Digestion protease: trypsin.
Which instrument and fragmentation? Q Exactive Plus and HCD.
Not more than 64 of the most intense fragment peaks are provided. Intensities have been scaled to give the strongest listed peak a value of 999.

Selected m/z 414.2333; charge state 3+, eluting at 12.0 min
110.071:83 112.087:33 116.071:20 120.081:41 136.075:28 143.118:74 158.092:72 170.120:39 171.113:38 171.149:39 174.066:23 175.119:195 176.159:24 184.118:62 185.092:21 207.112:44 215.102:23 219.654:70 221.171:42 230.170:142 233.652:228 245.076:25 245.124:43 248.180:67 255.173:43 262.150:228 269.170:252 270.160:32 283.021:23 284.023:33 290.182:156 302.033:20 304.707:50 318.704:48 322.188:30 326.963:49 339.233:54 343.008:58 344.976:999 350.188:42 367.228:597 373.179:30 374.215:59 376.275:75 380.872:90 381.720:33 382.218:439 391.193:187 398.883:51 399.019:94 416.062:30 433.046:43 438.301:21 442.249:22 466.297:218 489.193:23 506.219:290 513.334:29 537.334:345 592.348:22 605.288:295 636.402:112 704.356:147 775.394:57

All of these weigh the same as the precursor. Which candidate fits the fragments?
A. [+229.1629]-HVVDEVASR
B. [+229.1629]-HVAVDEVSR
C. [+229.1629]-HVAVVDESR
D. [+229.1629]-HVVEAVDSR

The peptide is [+229.1629]-HVAVVDESR (C). Matched b and y ion counts: 7 for A, 13 for B, 15 for C and 7 for D.

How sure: 99%
Peaks accounted for:
y1 175.119
y2 262.150
y3 391.193
y4 506.219
y5 605.288
y6 704.356
y7 775.394
b1 367.228
b1++ 184.118
b2 466.297
b2++ 233.652
b3 537.334
b3++ 269.170
b4 636.402
b4++ 318.704
y1-NH3 158.092
y2-NH3 245.124
y3-H2O 373.179
y4-NH3 489.193
a1 339.233
a2 438.301
int. VA-CO 143.118
int. VA 171.113
int. VD 215.102
int. DE 245.076
imm. H 110.071
imm. R-NH3 112.087
cleaved tag 230.170